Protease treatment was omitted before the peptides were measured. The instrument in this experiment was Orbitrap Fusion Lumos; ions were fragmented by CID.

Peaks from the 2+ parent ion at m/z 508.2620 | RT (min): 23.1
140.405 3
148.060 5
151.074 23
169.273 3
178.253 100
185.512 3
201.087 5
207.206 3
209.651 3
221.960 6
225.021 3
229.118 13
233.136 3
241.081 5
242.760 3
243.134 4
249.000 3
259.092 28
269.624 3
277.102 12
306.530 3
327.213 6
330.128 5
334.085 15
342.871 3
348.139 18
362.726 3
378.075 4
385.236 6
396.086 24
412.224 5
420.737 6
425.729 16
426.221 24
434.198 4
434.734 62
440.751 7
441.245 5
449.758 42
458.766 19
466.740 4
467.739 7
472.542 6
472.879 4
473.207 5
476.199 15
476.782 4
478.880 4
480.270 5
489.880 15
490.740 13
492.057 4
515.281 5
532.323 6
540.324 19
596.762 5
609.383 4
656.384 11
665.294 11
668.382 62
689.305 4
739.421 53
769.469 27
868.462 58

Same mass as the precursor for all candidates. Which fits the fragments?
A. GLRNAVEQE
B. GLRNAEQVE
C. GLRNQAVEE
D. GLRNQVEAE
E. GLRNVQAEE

GLRNVQAEE, labeled E. Per candidate, the matched b and y ions number 5 for A, 5 for B, 7 for C, 7 for D and 11 for E.

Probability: 99%
Explained peaks:
| m/z | ion |
|---|---|
| 668.382 | b6 |
| 434.734 | b8^2 |
| 868.462 | b8 |
| 739.421 | b7 |
| 259.092 | y2-H2O |
| 426.221 | b8-NH3^2 |
| 540.324 | b5 |
| 348.139 | y3 |
| 425.729 | b8-H2O^2 |
| 476.199 | y4 |
| 277.102 | y2 |
| 327.213 | b3 |
| 201.087 | int. AE |
| 330.128 | y3-H2O |
| 148.060 | y1 |
| 689.305 | y6 |